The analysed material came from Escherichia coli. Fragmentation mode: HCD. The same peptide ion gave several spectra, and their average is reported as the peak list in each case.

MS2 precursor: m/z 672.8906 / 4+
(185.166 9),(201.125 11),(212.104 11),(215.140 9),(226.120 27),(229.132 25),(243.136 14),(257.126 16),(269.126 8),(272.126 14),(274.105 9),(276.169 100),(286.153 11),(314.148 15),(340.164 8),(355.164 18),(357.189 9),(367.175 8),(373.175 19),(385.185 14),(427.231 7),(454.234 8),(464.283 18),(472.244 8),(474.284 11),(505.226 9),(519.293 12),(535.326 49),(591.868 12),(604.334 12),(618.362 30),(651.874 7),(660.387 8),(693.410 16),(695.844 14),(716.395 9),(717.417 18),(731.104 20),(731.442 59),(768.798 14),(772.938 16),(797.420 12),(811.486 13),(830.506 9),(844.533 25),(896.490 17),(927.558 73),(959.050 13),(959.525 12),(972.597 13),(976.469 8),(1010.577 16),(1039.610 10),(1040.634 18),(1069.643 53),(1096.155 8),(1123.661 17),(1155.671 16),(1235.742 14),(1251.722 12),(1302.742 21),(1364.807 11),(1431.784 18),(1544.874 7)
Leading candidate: AGGAGALLVSRPLDIDLPQLIVKDTR, 0.99
Molecular formula: C119H206N34O36 | Calculated mass: 2687.5334 Da | Bond coverage: 14 of 25 | Protein match: UDP-N-acetylmuramoyl-tripeptide--D-alanyl-D-alanine ligase (murF, P11880) | Protein positions: 59-84 | Protein's organism: Escherichia coli
Fragment matches:
(185.166 9) [unknown],(201.125 11) [unknown],(212.104 11) [unknown],(215.140 9) [unknown],(226.120 27) [int. PQ],(229.132 25) [a4],(243.136 14) [unknown],(257.126 16) [b4],(269.126 8) [unknown],(272.126 14) [unknown],(274.105 9) [unknown],(276.169 100) [y2],(286.153 11) [a5],(314.148 15) [b5],(340.164 8) [unknown],(355.164 18) [unknown],(357.189 9) [a6],(367.175 8) [b6-H2O],(373.175 19) [unknown],(385.185 14) [b6],(427.231 7) [unknown],(454.234 8) [int. DLPQ],(464.283 18) [unknown],(472.244 8) [unknown],(474.284 11) [unknown],(505.226 9) [unknown],(519.293 12) [y4],(535.326 49) [y9^2+],(591.868 12) [y10^2+],(604.334 12) [unknown],(618.362 30) [y5],(651.874 7) [unknown],(660.387 8) [y17^3+],(693.410 16) [y18^3+],(695.844 14) [unknown],(716.395 9) [unknown],(717.417 18) [unknown],(731.104 20) [y19^3+],(731.442 59) [y6],(768.798 14) [y20^3+],(772.938 16) [unknown],(797.420 12) [unknown],(811.486 13) [y22^3+],(830.506 9) [unknown],(844.533 25) [y7],(896.490 17) [unknown],(927.558 73) [unknown],(959.050 13) [unknown],(959.525 12) [unknown],(972.597 13) [y8],(976.469 8) [unknown],(1010.577 16) [unknown],(1039.610 10) [y18^2+],(1040.634 18) [unknown],(1069.643 53) [y9],(1096.155 8) [y19^2+],(1123.661 17) [unknown],(1155.671 16) [unknown],(1235.742 14) [unknown],(1251.722 12) [unknown],(1302.742 21) [unknown],(1364.807 11) [unknown],(1431.784 18) [unknown],(1544.874 7) [unknown]